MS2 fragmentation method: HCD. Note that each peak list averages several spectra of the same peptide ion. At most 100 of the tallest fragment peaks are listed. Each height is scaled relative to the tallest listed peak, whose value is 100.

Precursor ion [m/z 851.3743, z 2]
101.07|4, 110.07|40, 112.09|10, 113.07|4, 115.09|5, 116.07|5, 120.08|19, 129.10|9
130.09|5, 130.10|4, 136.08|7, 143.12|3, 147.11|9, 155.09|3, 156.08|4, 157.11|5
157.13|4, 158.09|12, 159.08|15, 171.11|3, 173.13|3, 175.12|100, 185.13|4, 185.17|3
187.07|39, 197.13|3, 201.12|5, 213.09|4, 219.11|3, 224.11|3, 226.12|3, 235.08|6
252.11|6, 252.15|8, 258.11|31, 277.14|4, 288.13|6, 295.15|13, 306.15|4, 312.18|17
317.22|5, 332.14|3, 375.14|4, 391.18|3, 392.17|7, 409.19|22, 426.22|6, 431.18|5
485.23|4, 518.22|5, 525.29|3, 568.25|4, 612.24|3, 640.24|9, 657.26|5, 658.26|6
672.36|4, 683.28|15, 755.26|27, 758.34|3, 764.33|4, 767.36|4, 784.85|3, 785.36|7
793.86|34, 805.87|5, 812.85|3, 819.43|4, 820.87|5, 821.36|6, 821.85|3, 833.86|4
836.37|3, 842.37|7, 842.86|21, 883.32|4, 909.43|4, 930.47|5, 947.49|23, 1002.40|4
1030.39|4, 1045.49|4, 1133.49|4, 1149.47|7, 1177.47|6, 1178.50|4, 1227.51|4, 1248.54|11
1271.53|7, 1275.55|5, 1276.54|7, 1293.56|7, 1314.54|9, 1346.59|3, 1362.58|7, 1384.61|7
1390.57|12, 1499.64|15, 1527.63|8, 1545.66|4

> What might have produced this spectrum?
DAALSC[Carbamidomethyl]DQFFVNHR with a sodium ion in place of a proton (+21.982 Da); the site is not settled - 0.99

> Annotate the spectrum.
y1	175.12
y2	312.18
y3	426.22
y4	525.29
y5	672.36
y6	819.43
y7	947.49
y12++	758.34
y13++	793.86
b2	187.07
b3	258.11
b7	755.26
b8	883.32
b9	1030.39
b10	1177.47
b11	1276.54
b12	1390.57
b13	1527.63
y1-H2O	157.11
y1-NH3	158.09
y2-NH3	295.15
y3-NH3	409.19
y7-NH3	930.47
y9-NH3	1227.51
y10-NH3	1314.54
y13-H2O++	784.85
y13-NH3++	785.36
a2	159.08
a9	1002.40
a10	1149.47
a11	1248.54
a12	1362.58
a13	1499.64
precursor-H2O++	842.37
precursor-NH3++	842.86
internal-AL-CO	157.13
internal-LS-CO	173.13
internal-AL	185.13
internal-LS	201.12
internal-NH-CO	224.11
internal-NH	252.11
Q immonium	101.07
H immonium	110.07
R-NH3 immonium	112.09
F immonium	120.08

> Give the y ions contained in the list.
y1, y2, y3, y4, y5, y6, y7, y12 and y13.

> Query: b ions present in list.
b2, b3, b7, b8, b9, b10, b11, b12 and b13.